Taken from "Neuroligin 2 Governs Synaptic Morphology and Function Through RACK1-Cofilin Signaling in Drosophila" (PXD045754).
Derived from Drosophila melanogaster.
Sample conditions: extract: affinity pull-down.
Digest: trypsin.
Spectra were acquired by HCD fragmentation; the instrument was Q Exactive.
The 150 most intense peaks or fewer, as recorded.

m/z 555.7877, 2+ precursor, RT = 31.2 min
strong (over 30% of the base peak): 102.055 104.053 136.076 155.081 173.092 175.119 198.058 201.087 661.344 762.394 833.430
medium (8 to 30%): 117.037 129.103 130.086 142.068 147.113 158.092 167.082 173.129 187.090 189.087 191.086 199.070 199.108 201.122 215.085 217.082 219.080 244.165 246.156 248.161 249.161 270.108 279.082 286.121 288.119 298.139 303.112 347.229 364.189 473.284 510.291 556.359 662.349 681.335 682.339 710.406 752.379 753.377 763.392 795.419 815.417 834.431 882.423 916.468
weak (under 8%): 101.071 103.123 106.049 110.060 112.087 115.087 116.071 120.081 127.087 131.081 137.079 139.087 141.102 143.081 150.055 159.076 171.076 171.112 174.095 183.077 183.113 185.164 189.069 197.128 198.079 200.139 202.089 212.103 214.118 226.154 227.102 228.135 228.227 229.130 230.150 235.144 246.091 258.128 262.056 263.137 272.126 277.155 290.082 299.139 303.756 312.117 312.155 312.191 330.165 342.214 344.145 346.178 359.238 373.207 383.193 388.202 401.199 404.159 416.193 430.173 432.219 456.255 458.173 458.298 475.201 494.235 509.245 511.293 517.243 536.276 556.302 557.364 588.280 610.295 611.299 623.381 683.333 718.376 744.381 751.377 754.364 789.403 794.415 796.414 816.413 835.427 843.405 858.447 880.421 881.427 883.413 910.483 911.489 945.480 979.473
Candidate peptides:
1. AEAESLYVTK [secure]
Molecular formula: C49H79N11O18 | Calculated monoisotopic mass: 1109.5605 Da | Error: +0.4 ppm | Explained intensity: 28% | Bond coverage: 8 of 9 | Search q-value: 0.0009 | Precursor neutral mass: 1109.561 Da | Residues whose order the peaks leave open: A1-E2
Identified fragments:
147.113 → y1
248.161 → y2
347.229 → y3
510.291 → y4
623.381 → y5
312.191 → y5^2+
710.406 → y6
910.483 → y8
201.087 → b2
272.126 → b3
129.103 → y1-18
130.086 → y1-17
230.150 → y2-18
183.077 → b2-18
173.092 → a2
270.108 → int AES-18
288.119 → int AES
312.155 → int ESL-18
330.165 → int ESL
346.178 → int SLY-18
364.189 → int SLY
102.055 → imm E
136.076 → imm Y
137.079 → imm Y 13C
174.095 → a2 13C
202.089 → b2 13C
511.293 → y4 13C
911.489 → y8 13C